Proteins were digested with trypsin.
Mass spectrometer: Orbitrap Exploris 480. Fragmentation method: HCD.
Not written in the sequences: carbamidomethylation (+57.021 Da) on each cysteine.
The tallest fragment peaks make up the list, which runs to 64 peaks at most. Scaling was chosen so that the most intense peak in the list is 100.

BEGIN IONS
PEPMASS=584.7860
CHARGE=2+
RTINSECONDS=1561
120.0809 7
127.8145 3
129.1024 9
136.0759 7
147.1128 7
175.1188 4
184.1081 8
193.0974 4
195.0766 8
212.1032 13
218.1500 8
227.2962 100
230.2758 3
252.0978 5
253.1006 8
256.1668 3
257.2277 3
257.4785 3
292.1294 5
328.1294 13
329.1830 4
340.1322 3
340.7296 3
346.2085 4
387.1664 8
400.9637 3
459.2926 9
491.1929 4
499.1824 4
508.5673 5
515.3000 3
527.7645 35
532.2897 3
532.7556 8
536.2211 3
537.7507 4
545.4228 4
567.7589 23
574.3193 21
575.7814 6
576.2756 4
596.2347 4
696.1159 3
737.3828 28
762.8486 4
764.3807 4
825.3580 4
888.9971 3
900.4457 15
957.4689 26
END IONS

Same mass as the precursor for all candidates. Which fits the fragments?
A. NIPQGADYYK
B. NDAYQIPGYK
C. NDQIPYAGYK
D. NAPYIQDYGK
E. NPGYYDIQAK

The answer is E, NPGYYDIQAK. Counting the matched b and y ions gives 2 for A, 2 for B, 2 for C, 2 for D and 10 for E.

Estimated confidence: high
Peaks accounted for: y1-H2O+ 129.10, immonium Y 136.08, y1+ 147.11, a2+ 184.11, b2-NH3+ 195.08, b2+ 212.10, y2+ 218.15, b3-NH3+ 252.10, y3-NH3+ 329.18, y3+ 346.21, y4+ 459.29, int(GYYD) 499.18, y9++ 527.76, y5+ 574.32, prec-H2O++ 575.78, prec-NH3++ 576.28, int(PGYYD) 596.23, y6+ 737.38, y7+ 900.45, y8+ 957.47